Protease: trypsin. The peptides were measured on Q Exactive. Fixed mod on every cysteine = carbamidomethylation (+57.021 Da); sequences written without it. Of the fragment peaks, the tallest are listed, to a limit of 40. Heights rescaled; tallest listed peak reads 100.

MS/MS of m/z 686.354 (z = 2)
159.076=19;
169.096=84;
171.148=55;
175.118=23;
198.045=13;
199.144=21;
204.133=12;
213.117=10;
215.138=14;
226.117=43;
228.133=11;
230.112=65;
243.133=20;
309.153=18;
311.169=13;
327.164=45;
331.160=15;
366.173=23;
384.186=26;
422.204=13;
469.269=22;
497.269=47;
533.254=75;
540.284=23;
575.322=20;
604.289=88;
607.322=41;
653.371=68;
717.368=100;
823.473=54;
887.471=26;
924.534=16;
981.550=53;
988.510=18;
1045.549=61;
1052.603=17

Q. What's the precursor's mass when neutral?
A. Evaluating 2 × (m/z − 1.00728) gives 1370.693 Da.

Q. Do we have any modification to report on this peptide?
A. Yes. Present: oxidation on M14.

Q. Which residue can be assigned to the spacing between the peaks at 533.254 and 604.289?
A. Taking the difference yields 71.035, in agreement with alanine (A), residue mass 71.037.

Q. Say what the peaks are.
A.
ion	m/z
y1	175.118
y5	533.254
y6	604.289
y7	717.368
y9	887.471
y10	988.510
y11	1045.549
y13++	607.322
b2	159.076
b4	327.164
b5	384.186
y6-CH4SO	540.284
y7-CH4SO	653.371
y9-CH4SO	823.473
y11-CH4SO	981.550
y13-CH4SO++	575.322
b4-H2O	309.153
b5-H2O	366.173
a3	228.133
int. AP	169.096
int. PAG	226.117
int. AGT	230.112
int. PAGTGI	497.269

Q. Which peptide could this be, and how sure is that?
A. {"SAPAGTGIIAGGPM(ox)R": "99%"}

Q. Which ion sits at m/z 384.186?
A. m/z 384.186 is labelled b5, which refers to the first 5 residues (SAPAG), charge 1+.

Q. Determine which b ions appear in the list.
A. b2, b4 and b5.

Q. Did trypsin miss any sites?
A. No, none.

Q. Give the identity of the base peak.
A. m/z 717.368 is identified as y7, representing the last 7 residues (IAGGPMR), charge 1+.